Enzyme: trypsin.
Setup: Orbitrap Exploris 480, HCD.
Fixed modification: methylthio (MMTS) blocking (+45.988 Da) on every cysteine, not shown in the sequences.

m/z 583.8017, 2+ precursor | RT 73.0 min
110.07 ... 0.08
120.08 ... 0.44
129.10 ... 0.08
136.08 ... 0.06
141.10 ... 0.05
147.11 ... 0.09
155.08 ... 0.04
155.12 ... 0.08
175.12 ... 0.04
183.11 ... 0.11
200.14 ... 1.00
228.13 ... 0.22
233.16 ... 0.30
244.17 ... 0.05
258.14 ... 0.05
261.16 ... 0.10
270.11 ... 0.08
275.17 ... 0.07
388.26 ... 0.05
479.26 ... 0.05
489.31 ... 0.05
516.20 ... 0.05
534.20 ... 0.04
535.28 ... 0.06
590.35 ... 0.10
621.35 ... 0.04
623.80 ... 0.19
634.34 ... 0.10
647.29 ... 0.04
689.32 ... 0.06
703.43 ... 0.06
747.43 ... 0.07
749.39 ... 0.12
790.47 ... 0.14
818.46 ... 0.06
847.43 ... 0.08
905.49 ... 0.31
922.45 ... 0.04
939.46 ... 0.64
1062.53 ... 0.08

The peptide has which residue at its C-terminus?
K = lysine.

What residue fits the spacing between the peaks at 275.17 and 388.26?
Subtraction gives 113.09, which matches the residue mass of leucine or isoleucine (L/I) (113.08).

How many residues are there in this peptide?
It contains 10 residues.

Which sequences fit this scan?
NICSLTTIQK, probability 99%

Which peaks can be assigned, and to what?
y1-H2O at 129.10; y1 at 147.11; a2 at 200.14; b2 at 228.13; y2-NH3 at 258.14; y2 at 275.17; y3 at 388.26; y4 at 489.31; y5 at 590.35; y6 at 703.43; y7 at 790.47; y8 at 939.46
Likely co-fragmented peptide: FLSAIVSSVDK, 2+, precursor 583.33. Ions: b2 at 261.16; y6 at 634.34; y7 at 747.43; y8 at 818.46; y9 at 905.49